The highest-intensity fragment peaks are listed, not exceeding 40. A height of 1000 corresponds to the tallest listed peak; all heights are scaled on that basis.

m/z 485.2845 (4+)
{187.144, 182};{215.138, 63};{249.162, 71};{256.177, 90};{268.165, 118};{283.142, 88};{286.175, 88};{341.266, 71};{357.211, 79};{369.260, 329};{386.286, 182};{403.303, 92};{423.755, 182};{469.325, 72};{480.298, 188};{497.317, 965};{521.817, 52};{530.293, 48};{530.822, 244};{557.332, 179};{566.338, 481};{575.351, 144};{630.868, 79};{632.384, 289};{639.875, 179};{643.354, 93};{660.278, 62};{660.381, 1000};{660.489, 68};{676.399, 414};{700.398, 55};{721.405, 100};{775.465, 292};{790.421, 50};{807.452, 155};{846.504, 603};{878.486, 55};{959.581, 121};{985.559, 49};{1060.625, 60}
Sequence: RVIQYFATIAVTGDKKK - 99%
Modifications: none
Monoisotopic mass: 1937.1098 Da
Explained intensity: 91%
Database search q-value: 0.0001
Order taken from the database: R1-V2, G13-D14
Peak annotations: 187.144 internal-TI-CO, 215.138 internal-TI, 249.162 b4²⁺, 256.177 b2, 268.165 internal-ATI-H2O, 286.175 internal-ATI, 341.266 a3, 357.211 internal-ATIA, 369.260 b3, 403.303 y3, 423.755 y8²⁺, 469.325 a4, 480.298 y9²⁺, 497.317 b4, 521.817 y10-H2O²⁺, 530.822 y10²⁺, 566.338 y11²⁺, 575.351 y5, 630.868 y12-H2O²⁺, 632.384 a5, 639.875 y12²⁺, 643.354 b5-NH3, 660.381 b5, 676.399 y6, 721.405 y13²⁺, 775.465 y7, 790.421 b6-NH3, 807.452 b6, 846.504 y8, 878.486 b7, 959.581 y9, 1060.625 y10

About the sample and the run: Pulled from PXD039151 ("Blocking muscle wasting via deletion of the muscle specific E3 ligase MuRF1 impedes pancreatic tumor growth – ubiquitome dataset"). Organism of origin: Mus musculus. Digestion of the proteins employed trypsin. Peptides were fragmented with HCD and the spectra were recorded on Orbitrap Fusion Lumos.